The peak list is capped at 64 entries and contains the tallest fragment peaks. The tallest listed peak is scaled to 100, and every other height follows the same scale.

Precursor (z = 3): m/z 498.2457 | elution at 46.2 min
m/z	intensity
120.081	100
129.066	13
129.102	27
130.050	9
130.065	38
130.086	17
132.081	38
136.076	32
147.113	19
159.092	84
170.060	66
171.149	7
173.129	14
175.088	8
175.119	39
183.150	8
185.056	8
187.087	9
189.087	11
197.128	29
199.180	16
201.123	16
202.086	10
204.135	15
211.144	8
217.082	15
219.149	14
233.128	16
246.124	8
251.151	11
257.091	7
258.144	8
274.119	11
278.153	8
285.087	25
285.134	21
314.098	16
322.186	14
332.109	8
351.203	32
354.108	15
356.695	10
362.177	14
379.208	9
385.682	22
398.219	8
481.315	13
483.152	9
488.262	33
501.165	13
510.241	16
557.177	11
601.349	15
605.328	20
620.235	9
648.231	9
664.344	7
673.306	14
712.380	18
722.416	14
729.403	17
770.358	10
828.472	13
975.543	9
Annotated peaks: 147.113 y1 +K, 204.135 y2 +G, 351.203 y3 +F, 488.262 y4 +H, 601.349 y5 +L, 729.403 y6 +Q, 828.472 y7 +V, 975.543 y8 +F, 129.102 y1-H2O, 130.086 y1-NH3, 712.380 y6-NH3, 356.695 y6-NH3^2, 274.119 a2, 314.098 int(DSE-H2O), 332.109 int(DSE), 379.208 int(QLH), 398.219 int(LHF), 120.081 imm. F, 159.092 imm. W
Suggested sequence: WDSEFVQLHFGK 99%
Molecular formula: C71H97N17O19; Explained intensity: 39%; From protein: Electrogenic aspartate/glutamate antiporter SLC25A13, mitochondrial (Slc25a13, Q9QXX4); Location: 129-140; Species: Mus musculus; Measured neutral mass: 1491.715 Da; Specificity: one end was not made by the enzyme

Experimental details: The sample was prepared from Mus musculus. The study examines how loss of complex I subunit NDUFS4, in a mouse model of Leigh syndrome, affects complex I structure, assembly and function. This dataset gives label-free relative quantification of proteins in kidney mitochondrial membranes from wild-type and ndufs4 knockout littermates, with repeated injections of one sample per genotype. Sample conditions: material: kidney mitochondrial membranes; genotype: wild type; health: healthy; time: age 4-5 weeks. enzyme=trypsin. The instrument in this experiment was Q Exactive HF; ions were fragmented by HCD.